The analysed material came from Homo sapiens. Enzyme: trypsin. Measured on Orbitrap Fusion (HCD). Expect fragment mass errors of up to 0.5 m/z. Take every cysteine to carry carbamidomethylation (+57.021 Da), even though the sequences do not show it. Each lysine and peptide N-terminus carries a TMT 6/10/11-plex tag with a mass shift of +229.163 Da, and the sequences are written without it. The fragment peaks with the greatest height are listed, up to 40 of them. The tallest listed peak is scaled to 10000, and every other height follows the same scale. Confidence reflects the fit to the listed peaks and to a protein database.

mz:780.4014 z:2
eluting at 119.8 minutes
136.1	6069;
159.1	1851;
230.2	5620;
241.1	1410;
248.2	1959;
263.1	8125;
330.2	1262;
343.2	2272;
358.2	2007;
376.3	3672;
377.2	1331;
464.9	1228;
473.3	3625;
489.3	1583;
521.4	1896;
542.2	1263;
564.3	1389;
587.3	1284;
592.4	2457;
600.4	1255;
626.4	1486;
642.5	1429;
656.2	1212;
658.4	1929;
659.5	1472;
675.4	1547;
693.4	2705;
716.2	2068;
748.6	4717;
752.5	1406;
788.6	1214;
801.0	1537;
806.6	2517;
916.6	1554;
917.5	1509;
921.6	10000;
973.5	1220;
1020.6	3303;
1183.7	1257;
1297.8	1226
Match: QYATLDVYNPF
How sure: 99%
Modified residues: only the fixed ones
Molecular formula: C71[13C]4H107N14[15N]O21
Error: +0.8 ppm
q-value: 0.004
Protein: Secretory carrier-associated membrane protein 3 (SCAMP3, O14828)
Residues: 34-44
Protein's organism: Homo sapiens
Precursor neutral mass: 1558.788 Da
Residues the ladder does not order: P10-F11
Matched peaks:
| m/z | ion |
|---|---|
| 921.6 | b6+ |
| 263.1 | y2+ |
| 136.1 | Imm-Y |
| 1020.6 | b7+ |
| 693.4 | b4+ |
| 806.6 | b5+ |
| 592.4 | b3+ |
| 358.2 | b1+ |
| 521.4 | b2+ |
| 675.4 | b4-H2O+ |
| 564.3 | a3+ |
| 377.2 | y3+ |
| 330.2 | a1+ |
| 1183.7 | b8+ |
| 1297.8 | b9+ |
| 788.6 | b5-H2O+ |